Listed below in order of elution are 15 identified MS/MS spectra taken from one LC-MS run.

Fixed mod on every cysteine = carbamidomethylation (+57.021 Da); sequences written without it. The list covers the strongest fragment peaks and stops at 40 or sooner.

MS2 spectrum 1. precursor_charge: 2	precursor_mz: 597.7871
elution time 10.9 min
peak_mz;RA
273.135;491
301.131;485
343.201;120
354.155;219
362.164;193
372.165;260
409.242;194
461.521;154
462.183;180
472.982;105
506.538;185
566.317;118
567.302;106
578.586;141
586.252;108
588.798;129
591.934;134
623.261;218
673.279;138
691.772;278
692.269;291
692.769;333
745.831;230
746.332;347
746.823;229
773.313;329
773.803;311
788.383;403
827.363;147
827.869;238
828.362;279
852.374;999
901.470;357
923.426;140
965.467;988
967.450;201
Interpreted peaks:
y5 623.261
y7 852.374
y8 965.467
b3 343.201
y7-CH4SO 788.383
Peptide candidates: {"TQITQM[+15.9949]AEEK": "90%"}
Taxon: Myxococcus xanthus

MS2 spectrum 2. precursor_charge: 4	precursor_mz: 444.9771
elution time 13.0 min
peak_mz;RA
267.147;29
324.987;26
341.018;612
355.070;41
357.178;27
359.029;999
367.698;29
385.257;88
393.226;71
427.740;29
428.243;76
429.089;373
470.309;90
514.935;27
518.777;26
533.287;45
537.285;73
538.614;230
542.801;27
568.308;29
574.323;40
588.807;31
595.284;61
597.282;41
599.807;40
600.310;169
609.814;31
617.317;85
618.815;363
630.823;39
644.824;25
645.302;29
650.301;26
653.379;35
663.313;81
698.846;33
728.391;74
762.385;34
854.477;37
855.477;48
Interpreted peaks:
y14+++ 514.935
y15+++ 538.614
b10++ 595.284
b11++ 644.824
Peptide candidates: {"YARPDATREEVEAAAK": "90%"}
Taxon: Myxococcus xanthus

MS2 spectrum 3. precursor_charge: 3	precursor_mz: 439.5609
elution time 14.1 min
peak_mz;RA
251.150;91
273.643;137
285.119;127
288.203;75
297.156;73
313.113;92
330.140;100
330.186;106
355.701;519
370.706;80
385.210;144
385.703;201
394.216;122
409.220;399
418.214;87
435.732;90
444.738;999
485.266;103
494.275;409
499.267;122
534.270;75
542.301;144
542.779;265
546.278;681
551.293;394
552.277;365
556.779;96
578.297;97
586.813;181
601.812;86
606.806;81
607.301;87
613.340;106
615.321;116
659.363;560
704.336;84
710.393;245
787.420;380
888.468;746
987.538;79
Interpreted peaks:
y3 409.220
y4 546.278
y4++ 273.643
y5 659.363
y5++ 330.186
y6 787.420
y6++ 394.216
y7 888.468
y7++ 444.738
y8 987.538
y8++ 494.275
y9++ 551.293
y10++ 586.813
y11++ 615.321
b4 330.140
y6-NH3++ 385.703
y7-H2O++ 435.732
y8-H2O++ 485.266
y9-NH3++ 542.779
y10-NH3++ 578.297
y11-NH3++ 606.806
b4-NH3 313.113
int(LH) 251.150
Peptide candidates: {"SGANVTQLHYAR": "99%"}
Taxon: Myxococcus xanthus

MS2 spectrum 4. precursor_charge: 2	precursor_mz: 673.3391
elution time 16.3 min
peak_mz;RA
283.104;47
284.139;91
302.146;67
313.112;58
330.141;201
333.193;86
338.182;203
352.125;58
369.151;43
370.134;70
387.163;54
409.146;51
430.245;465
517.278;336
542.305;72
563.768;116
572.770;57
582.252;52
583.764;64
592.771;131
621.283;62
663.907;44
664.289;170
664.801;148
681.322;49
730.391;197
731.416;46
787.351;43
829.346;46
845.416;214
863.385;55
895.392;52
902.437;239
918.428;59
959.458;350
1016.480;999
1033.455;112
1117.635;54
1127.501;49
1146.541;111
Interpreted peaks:
y5 542.305
y8 918.428
y9 1033.455
y10 1146.541
b7-NH3 787.351
Peptide candidates: {"AKIDNMMGPNVR": "90%"}
Taxon: Myxococcus xanthus

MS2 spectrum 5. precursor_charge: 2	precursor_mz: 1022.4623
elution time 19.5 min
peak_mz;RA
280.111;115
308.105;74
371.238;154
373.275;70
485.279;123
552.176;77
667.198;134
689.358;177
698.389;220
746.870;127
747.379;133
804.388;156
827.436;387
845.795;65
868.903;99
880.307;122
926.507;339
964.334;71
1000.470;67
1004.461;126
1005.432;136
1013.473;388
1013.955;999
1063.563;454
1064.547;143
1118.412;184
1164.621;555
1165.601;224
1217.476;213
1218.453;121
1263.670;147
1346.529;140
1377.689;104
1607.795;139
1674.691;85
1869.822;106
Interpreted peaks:
y3 371.238
y4 485.279
y7 698.389
y8 827.436
y9 926.507
y10 1063.563
y11 1164.621
y12 1263.670
y13 1377.689
y13++ 689.358
y14++ 746.870
y15 1607.795
y15++ 804.388
y16++ 868.903
b2 308.105
b4 552.176
b5 667.198
b7 880.307
b9 1118.412
b10 1217.476
b11 1346.529
b17 1869.822
b8-NH3 964.334
a2 280.111
prec-H2O++ 1013.473
prec-NH3++ 1013.955
Peptide candidates: {"CFEDDNVTHVEGGVNPVR": "99%"}
Taxon: Myxococcus xanthus

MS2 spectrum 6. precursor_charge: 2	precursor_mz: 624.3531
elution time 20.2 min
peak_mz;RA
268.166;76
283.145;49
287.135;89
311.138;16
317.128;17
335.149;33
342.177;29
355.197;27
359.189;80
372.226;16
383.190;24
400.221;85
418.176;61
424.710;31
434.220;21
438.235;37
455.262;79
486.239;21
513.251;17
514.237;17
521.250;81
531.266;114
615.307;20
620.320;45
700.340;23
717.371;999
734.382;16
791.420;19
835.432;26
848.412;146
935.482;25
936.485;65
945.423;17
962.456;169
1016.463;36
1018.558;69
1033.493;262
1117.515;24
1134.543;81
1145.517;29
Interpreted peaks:
y4 434.220
y7 791.420
y10 1018.558
Peptide candidates: {"TKGGLFIPDTAK": "90%"}
Taxon: Myxococcus xanthus
Probably co-isolated: ITANMPVSVCR [z=2] - y2 335.149, b4 400.221, y4 521.250, y5 620.320, y6 717.371, y7 848.412, y8 962.456, y9 1033.493, y10 1134.543

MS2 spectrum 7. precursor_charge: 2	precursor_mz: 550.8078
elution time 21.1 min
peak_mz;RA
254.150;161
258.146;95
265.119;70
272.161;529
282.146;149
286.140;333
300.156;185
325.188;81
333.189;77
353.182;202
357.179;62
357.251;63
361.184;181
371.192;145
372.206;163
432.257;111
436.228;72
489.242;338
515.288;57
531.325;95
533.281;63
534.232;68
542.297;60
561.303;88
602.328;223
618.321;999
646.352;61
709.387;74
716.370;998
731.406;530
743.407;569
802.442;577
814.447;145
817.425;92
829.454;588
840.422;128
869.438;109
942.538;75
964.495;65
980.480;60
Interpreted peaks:
y3 361.184
y4 489.242
y5 602.328
y6 716.370
y7 829.454
y8 942.538
b3 272.161
b3-H2O 254.150
prec-NH3++ 542.297
Peptide candidates: {"TGLINIQGER": "99%"}
Taxon: Myxococcus xanthus
Probably co-isolated: EGIALGEVSAR [z=2] - b3 300.156, y3 333.189, b4 371.192, y4 432.257, y5 561.303, y6 618.321, y7 731.406, y8 802.442

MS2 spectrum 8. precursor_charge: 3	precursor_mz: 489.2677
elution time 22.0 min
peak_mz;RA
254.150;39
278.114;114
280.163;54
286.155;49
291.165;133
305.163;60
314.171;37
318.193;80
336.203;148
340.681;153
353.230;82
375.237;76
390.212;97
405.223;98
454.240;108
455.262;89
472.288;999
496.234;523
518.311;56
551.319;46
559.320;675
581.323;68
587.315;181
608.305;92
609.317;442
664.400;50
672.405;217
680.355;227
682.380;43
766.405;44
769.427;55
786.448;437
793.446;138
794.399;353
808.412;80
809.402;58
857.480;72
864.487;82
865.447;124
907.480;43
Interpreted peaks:
y3 375.237
y4 472.288
y5 559.320
y5++ 280.163
y6 672.405
y7 786.448
y8 857.480
b3 336.203
b4 496.234
b5 609.317
b5++ 305.163
b6 680.355
b6++ 340.681
b7 794.399
b8 907.480
y4-NH3 455.262
y7-NH3 769.427
b3-H2O 318.193
a5 581.323
a7 766.405
Peptide candidates: {"HVVCIANLSPTVR": "99%"}
Taxon: Myxococcus xanthus
Probably co-isolated: LAELAVAYK [z=2] - b3 314.171, y5 551.319, y6 664.400, y7 793.446, y8 864.487

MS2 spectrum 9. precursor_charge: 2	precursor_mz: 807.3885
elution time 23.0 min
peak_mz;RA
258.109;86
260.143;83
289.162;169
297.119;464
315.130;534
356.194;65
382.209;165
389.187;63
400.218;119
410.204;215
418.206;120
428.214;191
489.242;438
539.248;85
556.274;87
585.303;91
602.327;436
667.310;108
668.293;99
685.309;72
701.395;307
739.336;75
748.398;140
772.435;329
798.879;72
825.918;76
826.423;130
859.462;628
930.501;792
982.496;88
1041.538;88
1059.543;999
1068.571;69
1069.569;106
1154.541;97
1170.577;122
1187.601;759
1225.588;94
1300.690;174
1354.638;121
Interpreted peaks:
y6 748.398
y8 982.496
y10 1154.541
y11 1225.588
y12 1354.638
b2 260.143
b3 389.187
b7-H2O 685.309
prec-NH3++ 798.879
Peptide candidates: {"MKEAGDAYPSELFR": "90%"}
Taxon: Myxococcus xanthus

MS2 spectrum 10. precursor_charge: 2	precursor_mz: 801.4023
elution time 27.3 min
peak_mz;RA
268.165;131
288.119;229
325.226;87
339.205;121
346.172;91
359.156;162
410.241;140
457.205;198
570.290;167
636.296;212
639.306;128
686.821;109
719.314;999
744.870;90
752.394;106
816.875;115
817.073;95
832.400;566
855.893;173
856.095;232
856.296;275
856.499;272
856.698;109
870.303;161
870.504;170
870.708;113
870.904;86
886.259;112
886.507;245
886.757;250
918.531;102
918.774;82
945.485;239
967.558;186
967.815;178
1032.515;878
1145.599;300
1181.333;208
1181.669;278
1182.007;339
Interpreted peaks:
y6 719.314
y7 832.400
y8 945.485
y9 1032.515
y10 1145.599
b4 457.205
b5 570.290
b6-H2O 639.306
b7-H2O 752.394
Peptide candidates: {"DVNQLSILPETCGR": "90%"}
Taxon: Myxococcus xanthus

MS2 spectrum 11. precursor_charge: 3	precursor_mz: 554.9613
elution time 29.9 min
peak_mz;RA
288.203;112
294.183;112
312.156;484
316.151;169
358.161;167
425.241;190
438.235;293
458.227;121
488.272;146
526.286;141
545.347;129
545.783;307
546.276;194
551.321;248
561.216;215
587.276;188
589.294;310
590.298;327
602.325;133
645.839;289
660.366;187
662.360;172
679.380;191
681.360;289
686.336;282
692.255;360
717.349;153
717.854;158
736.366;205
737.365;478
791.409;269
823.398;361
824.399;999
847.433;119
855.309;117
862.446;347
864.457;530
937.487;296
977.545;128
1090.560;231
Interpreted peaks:
y4 438.235
y5 551.321
y6 679.380
y8 864.457
y9 977.545
b4 458.227
b5 587.276
b6 686.336
y6-NH3 662.360
y8-NH3 847.433
int(LDE) 358.161
Peptide candidates: {"TQLDEVLGQQIGFSK": "98%"}
Taxon: Myxococcus xanthus
Probably co-isolated: DKSDDMYASIDLAMDKIER [z=4] - b5 561.216, y5 660.366, b6 692.255, y6 791.409, y7 862.446, y9 1090.560

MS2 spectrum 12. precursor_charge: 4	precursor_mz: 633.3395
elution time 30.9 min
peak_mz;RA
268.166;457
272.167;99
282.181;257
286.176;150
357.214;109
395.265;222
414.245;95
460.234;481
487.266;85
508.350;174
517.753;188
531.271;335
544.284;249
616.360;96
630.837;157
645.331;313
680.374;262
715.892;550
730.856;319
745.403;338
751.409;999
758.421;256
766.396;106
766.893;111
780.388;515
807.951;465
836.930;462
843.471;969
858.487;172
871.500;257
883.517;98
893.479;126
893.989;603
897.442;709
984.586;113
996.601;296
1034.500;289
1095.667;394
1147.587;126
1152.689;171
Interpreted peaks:
y4 460.234
y5 531.271
y7 745.403
y8 858.487
b14++ 730.856
b15++ 780.388
b16++ 836.930
b17++ 893.479
b3-NH3 268.166
Peptide candidates: {"VKGTTDWKDVAGSDVIIITAGMPR": "90%"}
Taxon: Myxococcus xanthus
Probably co-isolated: ITALAAVLLHPEQEPAAR [z=3] - b3 286.176, y4 414.245, y8 897.442, y9 1034.500, y10 1147.587

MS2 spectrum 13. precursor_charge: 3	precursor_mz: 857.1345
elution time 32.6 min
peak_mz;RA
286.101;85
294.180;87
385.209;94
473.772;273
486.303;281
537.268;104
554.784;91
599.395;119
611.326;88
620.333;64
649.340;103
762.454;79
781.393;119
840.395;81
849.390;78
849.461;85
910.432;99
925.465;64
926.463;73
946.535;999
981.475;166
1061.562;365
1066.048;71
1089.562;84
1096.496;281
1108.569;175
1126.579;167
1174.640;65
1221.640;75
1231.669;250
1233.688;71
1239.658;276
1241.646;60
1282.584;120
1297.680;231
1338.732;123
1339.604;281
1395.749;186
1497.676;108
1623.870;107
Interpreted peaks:
y4 486.303
y6 762.454
y8 946.535
y8++ 473.772
y9 1061.562
y10 1174.640
y11 1231.669
b11 1126.579
b12 1239.658
b12++ 620.333
b13 1338.732
b14 1395.749
b16 1623.870
b11-H2O 1108.569
b11-H2O++ 554.784
b12-H2O 1221.640
b12-H2O++ 611.326
int(VGID) 385.209
Peptide candidates: {"VVTTLHGTDTTLVGIDPSYLPITR": "90%"}
Taxon: Myxococcus xanthus

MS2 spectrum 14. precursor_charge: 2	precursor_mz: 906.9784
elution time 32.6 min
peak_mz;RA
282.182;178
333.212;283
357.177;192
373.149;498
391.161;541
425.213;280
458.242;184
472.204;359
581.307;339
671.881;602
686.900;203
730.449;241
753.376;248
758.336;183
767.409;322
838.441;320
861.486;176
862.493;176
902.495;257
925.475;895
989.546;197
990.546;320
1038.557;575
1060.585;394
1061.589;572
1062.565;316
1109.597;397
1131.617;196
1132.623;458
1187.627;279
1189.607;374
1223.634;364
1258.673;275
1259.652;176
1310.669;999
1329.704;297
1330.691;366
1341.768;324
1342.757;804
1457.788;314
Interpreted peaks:
y3 333.212
y8 730.449
y9 861.486
y10 989.546
y11 1060.585
y12 1131.617
y14 1341.768
b3 357.177
b4 472.204
b7 753.376
y9 isotope 862.493
Peptide candidates: {"DLQDPLAAQMGVAAVVSK": "90%"}
Taxon: Myxococcus xanthus
Probably co-isolated: EFNISNALSASVGVSYR [z=2] - b3 391.161, y3 425.213, y5 581.307, y7 767.409, y8 838.441, y9 925.475, y10 1038.557, y11 1109.597, y12 1223.634, y13 1310.669

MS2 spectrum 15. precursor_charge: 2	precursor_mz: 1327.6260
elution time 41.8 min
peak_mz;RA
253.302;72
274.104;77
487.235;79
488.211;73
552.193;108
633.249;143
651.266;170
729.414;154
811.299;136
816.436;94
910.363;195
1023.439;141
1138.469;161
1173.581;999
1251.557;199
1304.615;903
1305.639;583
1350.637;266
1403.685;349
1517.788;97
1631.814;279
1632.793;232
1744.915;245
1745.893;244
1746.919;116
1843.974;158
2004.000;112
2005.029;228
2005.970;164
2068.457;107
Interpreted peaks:
y7 729.414
y8 816.436
y11 1173.581
y12 1304.615
y13 1403.685
y15 1631.814
y16 1744.915
y17 1843.974
y18 2004.000
b3 274.104
b5 552.193
b6 651.266
b7 811.299
b8 910.363
b9 1023.439
b10 1138.469
b11 1251.557
b12 1350.637
b6-H2O 633.249
Peptide candidates: {"SGEYDVCVLDLVMPEMSGPELVSK": "99%"}
Taxon: Myxococcus xanthus

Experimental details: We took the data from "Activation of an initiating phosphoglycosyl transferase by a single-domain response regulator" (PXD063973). The material is from Myxococcus xanthus DK 1622. Experimental condition: strain: DK1622 background; material: cells. The protease used was trypsin. Fragmentation by HCD; spectra measured on Orbitrap Exploris 480.